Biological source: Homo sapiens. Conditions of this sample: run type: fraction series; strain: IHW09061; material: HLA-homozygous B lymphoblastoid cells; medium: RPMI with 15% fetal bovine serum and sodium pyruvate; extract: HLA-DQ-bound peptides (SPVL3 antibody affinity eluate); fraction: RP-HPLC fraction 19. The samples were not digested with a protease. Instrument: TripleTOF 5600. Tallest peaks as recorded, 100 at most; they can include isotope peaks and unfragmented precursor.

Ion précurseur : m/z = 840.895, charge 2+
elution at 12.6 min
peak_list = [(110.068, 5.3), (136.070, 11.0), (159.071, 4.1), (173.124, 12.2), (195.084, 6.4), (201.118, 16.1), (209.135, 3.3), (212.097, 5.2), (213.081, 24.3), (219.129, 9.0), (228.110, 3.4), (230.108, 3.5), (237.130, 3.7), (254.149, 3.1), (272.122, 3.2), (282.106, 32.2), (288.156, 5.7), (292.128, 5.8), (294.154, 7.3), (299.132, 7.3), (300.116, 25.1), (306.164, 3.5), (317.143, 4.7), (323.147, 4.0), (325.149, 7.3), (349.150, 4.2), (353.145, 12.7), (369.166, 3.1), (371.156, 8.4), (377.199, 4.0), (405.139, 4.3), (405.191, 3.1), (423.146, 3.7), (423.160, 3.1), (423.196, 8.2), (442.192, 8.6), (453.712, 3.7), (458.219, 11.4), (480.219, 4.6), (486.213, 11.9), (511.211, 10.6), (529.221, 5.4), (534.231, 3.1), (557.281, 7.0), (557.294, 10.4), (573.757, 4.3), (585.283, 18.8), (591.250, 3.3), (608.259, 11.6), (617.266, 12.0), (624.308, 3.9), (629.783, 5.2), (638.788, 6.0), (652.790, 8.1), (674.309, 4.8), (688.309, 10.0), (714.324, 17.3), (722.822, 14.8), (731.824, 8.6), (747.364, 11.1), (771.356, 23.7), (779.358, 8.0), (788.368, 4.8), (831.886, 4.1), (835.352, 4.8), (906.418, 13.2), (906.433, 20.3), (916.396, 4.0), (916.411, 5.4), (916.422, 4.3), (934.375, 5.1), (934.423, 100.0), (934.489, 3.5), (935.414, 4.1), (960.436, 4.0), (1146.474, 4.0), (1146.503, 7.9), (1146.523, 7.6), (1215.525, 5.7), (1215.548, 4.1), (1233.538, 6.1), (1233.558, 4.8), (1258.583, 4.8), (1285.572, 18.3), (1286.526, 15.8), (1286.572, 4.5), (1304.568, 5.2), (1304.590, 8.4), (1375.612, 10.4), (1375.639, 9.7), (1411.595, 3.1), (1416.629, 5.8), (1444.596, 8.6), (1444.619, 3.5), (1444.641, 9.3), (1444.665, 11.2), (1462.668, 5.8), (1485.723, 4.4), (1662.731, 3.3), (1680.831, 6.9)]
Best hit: YQGHVEGYPDSAASLS
Reliability: confident, 99%
Elemental formula: C73H105N19O27
Theoretical neutral mass: 1679.7427 Da
Backbone bonds with an ion: 13 of 15
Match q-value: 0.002
Taxon: Homo sapiens
Neutral mass: 1679.775 Da
Fragment annotation:
y2 219.129
y3 306.164
y4 377.199
y8 747.364
b2 292.128
b3 349.150
b4 486.213
b5 585.283
b6 714.324
b7 771.356
b8 934.423
b10 1146.474
b10++ 573.757
b11 1233.538
b11++ 617.266
b12 1304.568
b12++ 652.790
b13 1375.612
b13++ 688.309
b14 1462.668
b14++ 731.824
b15++ 788.368
y2-H2O 201.118
y3-H2O 288.156
b8-H2O 916.396
b11-H2O 1215.525
b11-H2O++ 608.259
b12-H2O 1286.526
b14-H2O 1444.619
b14-H2O++ 722.822
b15-H2O++ 779.358
a4 458.219
a5 557.294
a8 906.418
p-H2O++ 831.886
int(GHV) 294.154
int(QGH) 323.147
int(PDSA) 371.156
int(PDSAA) 442.192
b8 isotope 935.414